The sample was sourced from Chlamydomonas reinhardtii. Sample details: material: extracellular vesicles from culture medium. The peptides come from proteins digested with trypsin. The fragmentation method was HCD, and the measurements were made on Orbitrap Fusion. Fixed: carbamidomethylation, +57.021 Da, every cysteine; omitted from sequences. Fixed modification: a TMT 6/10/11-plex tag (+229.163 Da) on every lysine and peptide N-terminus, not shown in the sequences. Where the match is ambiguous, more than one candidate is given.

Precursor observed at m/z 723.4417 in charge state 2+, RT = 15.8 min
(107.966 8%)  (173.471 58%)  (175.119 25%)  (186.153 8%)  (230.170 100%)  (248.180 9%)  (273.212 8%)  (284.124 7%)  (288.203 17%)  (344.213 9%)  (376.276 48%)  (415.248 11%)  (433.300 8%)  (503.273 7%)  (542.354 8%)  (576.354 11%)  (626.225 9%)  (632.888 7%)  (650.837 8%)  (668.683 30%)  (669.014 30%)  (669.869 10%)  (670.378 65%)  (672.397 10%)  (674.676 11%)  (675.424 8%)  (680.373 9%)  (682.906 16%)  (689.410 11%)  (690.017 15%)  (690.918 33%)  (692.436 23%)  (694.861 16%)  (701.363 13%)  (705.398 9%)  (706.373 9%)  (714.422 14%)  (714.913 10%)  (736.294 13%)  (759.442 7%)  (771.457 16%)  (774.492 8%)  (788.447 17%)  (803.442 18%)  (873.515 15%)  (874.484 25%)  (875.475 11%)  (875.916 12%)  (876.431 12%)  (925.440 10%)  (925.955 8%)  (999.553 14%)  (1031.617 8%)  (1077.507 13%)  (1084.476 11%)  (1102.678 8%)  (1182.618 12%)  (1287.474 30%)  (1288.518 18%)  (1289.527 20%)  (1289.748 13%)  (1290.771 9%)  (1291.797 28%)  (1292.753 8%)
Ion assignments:
* 376.28 = y1
* 576.35 = y3
* 675.42 = y4
* 774.49 = y5
* 1031.62 = y8
* 1102.68 = y9
* 344.21 = b1
* 415.25 = b2
* 672.40 = b5
* 771.46 = b6
* 230.17 = cleaved tag
Best match: NAGTVVVEAK 99%
PTMs: only the fixed ones; Molecular formula: C58[13C]8H114N14[15N]2O19; Bonds covered: 6 of 9; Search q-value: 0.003; Protein match: malate dehydrogenase (MDH2, P93106); Specificity: one end was not made by the enzyme